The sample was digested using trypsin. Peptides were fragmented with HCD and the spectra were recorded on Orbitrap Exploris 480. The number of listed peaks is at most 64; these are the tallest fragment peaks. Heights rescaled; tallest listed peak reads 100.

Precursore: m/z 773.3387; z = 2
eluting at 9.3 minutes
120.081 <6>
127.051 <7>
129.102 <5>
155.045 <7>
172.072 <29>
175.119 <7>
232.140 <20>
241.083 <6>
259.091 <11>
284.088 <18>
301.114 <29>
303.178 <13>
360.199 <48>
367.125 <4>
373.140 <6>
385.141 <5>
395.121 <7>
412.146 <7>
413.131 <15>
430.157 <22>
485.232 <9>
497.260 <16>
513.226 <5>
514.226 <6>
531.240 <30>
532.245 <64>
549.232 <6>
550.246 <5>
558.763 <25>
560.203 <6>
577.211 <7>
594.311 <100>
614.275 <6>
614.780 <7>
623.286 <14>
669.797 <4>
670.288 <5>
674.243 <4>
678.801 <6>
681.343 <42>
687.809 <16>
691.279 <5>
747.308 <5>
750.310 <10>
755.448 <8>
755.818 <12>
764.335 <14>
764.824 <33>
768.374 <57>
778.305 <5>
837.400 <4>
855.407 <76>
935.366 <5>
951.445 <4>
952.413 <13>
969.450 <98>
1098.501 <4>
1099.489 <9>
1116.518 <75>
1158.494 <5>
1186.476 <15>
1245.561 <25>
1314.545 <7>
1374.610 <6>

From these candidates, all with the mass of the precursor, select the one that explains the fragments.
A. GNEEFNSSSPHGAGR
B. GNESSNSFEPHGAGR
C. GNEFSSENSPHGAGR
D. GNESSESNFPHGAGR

Select A (GNEEFNSSSPHGAGR).

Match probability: 0.99
Labelled peaks: 120.081 = immonium F, 155.045 = b2-NH3, 172.072 = b2, 175.119 = y1, 232.140 = y2, 241.083 = EE-H2O internal, 259.091 = EE internal, 284.088 = b3-NH3, 301.114 = b3, 303.178 = y3, 360.199 = y4, 412.146 = b4-H2O, 413.131 = b4-NH3, 430.157 = b4, 485.232 = y10 2+, 497.260 = y5, 550.246 = y11-NH3 2+, 558.763 = y11 2+, 560.203 = b5-NH3, 594.311 = y6, 614.275 = y12-H2O 2+, 614.780 = y12-H2O 2+ M+1, 623.286 = y12 2+, 674.243 = b6-NH3, 678.801 = y13-H2O 2+, 681.343 = y7, 687.809 = y13 2+, 750.310 = a7, 764.335 = p-H2O 2+, 764.824 = p-NH3 2+, 768.374 = y8, 778.305 = b7, 837.400 = y9-H2O, 855.407 = y9, 951.445 = y10-H2O, 969.450 = y10, 1098.501 = y11-H2O, 1099.489 = y11-NH3, 1116.518 = y11, 1186.476 = b11, 1245.561 = y12, 1314.545 = b13, 1374.610 = y13